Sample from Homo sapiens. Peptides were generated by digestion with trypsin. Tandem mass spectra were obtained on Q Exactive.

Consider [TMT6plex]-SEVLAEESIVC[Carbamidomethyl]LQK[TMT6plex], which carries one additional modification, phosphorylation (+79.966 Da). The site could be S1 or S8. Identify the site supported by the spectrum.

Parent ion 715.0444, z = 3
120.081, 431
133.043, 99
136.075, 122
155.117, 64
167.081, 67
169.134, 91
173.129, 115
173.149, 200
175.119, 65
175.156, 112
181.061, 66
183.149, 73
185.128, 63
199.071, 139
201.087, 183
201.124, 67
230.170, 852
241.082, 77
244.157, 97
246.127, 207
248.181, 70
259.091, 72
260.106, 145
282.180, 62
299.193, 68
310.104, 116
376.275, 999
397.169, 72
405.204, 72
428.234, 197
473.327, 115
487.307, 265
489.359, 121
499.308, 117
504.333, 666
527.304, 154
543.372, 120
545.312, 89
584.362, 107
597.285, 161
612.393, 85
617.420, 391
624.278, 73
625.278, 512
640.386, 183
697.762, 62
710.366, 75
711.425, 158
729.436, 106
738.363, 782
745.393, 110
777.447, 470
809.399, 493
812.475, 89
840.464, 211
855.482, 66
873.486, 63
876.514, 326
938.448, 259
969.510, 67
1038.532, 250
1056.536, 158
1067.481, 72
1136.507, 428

b3 at 625.278, b4 at 738.363 and b5 at 809.399 can be matched with the modification on S1, but not with it on S8. S1 is the site: [TMT6plex]-S[Phospho]EVLAEESIVC[Carbamidomethyl]LQK[TMT6plex].

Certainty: 99%
Explained peaks:
133.04 → imm. C(cam)
173.13 → internal-SI-28
185.13 → internal-LA
201.09 → internal-AE
201.12 → internal-SI
230.17 → cleaved tag
241.08 → internal-EE-18
244.16 → y2-17(2+)
259.09 → internal-EE
260.11 → internal-VC[Carbamidomethyl]
376.28 → y1
397.17 → b1
428.23 → b2-98
487.31 → y2-17
504.33 → y2
527.30 → b3-98
597.29 → a3
617.42 → y3
625.28 → b3
640.39 → b4-98
710.37 → a4
711.43 → b5-98
738.36 → b4
777.45 → y4
809.40 → b5
840.46 → b6-98
876.51 → y5
938.45 → b6
969.51 → b7-98
1056.54 → b8-98
1067.48 → b7
1136.51 → b8-18